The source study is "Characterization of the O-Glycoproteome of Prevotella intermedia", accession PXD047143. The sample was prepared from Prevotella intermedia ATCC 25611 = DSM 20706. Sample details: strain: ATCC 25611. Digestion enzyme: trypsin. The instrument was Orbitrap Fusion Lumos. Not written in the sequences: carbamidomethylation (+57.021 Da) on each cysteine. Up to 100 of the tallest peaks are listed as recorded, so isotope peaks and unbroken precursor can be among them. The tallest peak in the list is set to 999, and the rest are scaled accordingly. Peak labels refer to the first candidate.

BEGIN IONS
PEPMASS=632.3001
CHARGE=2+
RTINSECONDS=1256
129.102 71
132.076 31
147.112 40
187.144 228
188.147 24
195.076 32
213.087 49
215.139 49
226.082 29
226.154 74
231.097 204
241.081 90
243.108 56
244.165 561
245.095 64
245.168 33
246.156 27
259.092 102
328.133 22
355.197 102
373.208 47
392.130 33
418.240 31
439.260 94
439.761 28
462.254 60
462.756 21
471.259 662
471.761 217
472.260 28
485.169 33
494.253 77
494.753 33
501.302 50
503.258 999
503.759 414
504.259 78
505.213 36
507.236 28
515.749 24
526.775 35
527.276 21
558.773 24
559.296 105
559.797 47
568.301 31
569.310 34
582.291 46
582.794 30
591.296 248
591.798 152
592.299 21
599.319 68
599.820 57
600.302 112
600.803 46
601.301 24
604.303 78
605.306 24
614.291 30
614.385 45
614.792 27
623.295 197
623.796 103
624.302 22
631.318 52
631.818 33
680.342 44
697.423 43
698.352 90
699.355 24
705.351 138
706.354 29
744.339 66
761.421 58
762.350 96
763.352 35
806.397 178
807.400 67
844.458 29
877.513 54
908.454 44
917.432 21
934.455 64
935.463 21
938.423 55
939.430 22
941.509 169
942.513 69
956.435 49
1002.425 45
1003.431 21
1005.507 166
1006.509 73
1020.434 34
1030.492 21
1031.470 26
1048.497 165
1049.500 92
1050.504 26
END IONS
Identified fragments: y1-18 at 129.102, y1 at 147.112, y2-18 at 226.154, a2 at 231.097, b2-18 at 241.081, y2 at 244.165, int(PM(+15.99)) at 245.095, y2 M+1 at 245.168, b2 at 259.092, y3-18 at 355.197, y3 at 373.208, int(PM(+15.99)M(+15.99)) at 392.130, y8-64^2+ at 471.259, y8-64^2+ M+1 at 471.761, y8-64^2+ M+2 at 472.260, b4-18 at 485.169, y8-18^2+ at 494.253, y8-18^2+ M+1 at 494.753, y4 at 501.302, y8^2+ at 503.258, y8^2+ M+1 at 503.759, y8^2+ M+2 at 504.259, int(PM(+15.99)M(+15.99)L) at 505.213, y9-18^2+ at 558.773, prec-64^2+ at 600.302, prec-64^2+ M+1 at 600.803, prec-64^2+ M+2 at 601.301, y5 at 614.385, prec-18^2+ at 623.295, prec-18^2+ M+1 at 623.796, prec-18^2+ M+2 at 624.302, y6-64 at 697.423, y6 at 761.421, int(PM(+15.99)M(+15.99)LKE) at 762.350, int(PM(+15.99)M(+15.99)LKE) M+1 at 763.352, y7-64 at 844.458, y7 at 908.454, y8-64 at 941.509, y8-64 M+1 at 942.513, b8-64 at 956.435, b8-18 at 1002.425, b8-18 M+1 at 1003.431, y8 at 1005.507, y8 M+1 at 1006.509, b8 at 1020.434
Possible identities:
* EEPM(+15.99)M(+15.99)LKEPK | 99%
Modifications: oxidation on M4 and oxidation on M5
Calculated monoisotopic mass: 1262.5887 Da
Precursor mass error: -2.4 ppm
Intensity explained: 64%
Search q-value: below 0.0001
Stretches of unproven order: none